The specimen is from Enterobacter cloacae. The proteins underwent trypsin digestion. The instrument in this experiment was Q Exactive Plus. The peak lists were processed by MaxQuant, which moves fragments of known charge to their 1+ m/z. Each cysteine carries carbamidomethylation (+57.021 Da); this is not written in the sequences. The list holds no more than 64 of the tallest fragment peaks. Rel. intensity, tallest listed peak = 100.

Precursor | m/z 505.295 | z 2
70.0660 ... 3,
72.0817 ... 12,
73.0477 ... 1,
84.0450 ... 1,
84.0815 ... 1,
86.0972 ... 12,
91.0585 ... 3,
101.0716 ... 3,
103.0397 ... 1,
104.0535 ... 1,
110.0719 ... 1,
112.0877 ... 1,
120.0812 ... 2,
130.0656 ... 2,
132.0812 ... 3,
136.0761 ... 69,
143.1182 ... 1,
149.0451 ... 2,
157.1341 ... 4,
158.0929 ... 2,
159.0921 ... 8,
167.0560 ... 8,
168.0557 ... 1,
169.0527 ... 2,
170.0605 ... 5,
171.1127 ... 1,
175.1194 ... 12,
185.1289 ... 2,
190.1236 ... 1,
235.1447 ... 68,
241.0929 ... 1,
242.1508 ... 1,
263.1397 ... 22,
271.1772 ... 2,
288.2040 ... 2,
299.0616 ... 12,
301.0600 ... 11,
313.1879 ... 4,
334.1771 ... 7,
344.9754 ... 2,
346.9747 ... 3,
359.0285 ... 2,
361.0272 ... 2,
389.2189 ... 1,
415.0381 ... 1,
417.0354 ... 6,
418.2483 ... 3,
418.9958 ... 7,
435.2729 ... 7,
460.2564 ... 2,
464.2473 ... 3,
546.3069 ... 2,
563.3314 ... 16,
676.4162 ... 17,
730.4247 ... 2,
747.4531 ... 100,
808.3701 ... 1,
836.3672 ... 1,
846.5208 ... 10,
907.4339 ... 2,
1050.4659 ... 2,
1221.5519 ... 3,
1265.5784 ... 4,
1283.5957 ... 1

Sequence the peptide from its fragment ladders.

Since the precursor at m/z 505.295 has charge 2+, its neutral mass is 1008.575 Da.

y ions: C-terminus first, starting mass water plus a proton (19.018):
y1 175.1194: +156.1016 = R
y2 288.2040: +113.0846 = L/I
y3 435.2729: +147.0689 = F
y4 563.3314: +128.0585 = Q
y5 676.4162: +113.0848 = L/I
y6 747.4531: +71.0369 = A
y7 846.5208: +99.0677 = V
From the last y ion to the whole peptide (MH+): 163.06 = Y

Here is the b series, read from the N-terminus and starting from a proton (1.007):
b2 263.1397: +262.1324 = a gap, perhaps V + Y
b3 334.1771: +71.0374 = A

We match the spectrum to YVALQFLR, calculated mass 1008.576 Da. The masses do not tell L from I, so that choice is not read from the ladders.

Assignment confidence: confident, 99%
Marked peaks: {"y1+ +R": 175.1194, "y2+ +L": 288.2040, "y3+ +F": 435.2729, "y4+ +Q": 563.3314, "y5+ +L": 676.4162, "y6+ +A": 747.4531, "y7+ +V": 846.5208, "b2+ +YV": 263.1397, "b3+ +A": 334.1771, "y1-NH3+": 158.0929, "y2-NH3+": 271.1772, "y3-NH3+": 418.2483, "y4-NH3+": 546.3069, "y6-NH3+": 730.4247, "a2+": 235.1447, "int VA-CO": 143.1182, "int AL-CO": 157.1341, "int VA": 171.1127, "int AL": 185.1289, "int LQ": 242.1508, "int ALQ": 313.1879, "int LQF": 389.2189, "int ALQF": 460.2564, "V immonium": 72.0817, "Q-NH3 immonium": 84.0450, "L/I immonium": 86.0972, "Q immonium": 101.0716, "R-NH3 immonium": 112.0877, "F immonium": 120.0812, "Y immonium": 136.0761}